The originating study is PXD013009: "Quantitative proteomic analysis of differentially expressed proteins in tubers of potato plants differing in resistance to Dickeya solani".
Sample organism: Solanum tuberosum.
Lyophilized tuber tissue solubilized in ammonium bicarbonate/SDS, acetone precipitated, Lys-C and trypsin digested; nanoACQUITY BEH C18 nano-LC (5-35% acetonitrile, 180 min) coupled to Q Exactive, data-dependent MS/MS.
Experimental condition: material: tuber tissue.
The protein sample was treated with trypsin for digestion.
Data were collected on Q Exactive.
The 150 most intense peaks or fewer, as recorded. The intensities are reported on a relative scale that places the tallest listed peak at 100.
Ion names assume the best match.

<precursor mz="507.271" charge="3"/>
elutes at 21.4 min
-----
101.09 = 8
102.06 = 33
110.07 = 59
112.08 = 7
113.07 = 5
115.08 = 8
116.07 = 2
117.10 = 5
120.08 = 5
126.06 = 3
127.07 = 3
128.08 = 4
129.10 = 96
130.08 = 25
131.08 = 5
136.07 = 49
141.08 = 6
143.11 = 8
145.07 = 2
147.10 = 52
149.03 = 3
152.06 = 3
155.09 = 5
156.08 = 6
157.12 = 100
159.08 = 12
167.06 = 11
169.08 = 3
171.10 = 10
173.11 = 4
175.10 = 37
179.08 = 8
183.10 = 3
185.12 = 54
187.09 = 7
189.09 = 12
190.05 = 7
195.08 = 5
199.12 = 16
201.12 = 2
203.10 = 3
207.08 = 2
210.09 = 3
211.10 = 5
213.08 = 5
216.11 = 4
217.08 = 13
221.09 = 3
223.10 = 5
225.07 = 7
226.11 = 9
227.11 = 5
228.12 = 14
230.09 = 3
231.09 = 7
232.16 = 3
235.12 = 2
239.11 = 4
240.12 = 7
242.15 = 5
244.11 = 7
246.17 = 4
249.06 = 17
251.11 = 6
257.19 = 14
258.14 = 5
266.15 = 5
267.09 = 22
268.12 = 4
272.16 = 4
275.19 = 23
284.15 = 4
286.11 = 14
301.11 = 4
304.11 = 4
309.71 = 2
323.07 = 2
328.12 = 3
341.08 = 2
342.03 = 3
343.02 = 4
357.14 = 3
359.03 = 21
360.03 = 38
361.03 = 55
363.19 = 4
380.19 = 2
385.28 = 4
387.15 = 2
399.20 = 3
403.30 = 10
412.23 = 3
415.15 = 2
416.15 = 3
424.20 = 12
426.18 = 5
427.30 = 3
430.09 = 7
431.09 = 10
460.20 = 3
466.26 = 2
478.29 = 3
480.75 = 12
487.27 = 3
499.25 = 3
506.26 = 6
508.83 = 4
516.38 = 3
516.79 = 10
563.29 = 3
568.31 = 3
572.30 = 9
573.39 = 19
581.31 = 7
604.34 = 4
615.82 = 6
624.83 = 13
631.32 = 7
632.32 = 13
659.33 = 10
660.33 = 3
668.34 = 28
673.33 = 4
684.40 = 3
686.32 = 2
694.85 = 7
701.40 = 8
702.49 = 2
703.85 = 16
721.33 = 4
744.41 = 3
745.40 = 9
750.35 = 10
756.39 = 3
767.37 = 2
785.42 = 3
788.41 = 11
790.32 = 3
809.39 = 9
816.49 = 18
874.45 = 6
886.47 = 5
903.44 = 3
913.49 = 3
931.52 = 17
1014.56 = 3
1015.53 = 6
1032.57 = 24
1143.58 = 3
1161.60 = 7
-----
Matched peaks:
y(3) +KKK 403.30
y(4) +L 516.38
y(7) +NEG 816.49
y(8) +D 931.52
y(8)^2 466.26
y(9) +T 1032.57
y(9)^2 516.79
y(10) +E 1161.60
y(10)^2 581.31
y(11)^2 +S 624.83
y(12)^2 +S 668.34
y(13)^2 +A 703.85
b(2) +LA 185.12
b(3) +S 272.16
y(8)-18 913.49
y(9)-18 1014.56
y(9)-17 1015.53
y(10)-18 1143.58
y(10)-18^2 572.30
y(11)-18^2 615.82
y(12)-18^2 659.33
y(13)-18^2 694.85
Sequence: LASSETDNEGLKKK (confidence 99%)
Modifications: none | Theoretical neutral mass: 1518.7890 Da | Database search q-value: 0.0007 | Stretches of unproven order: N8-G10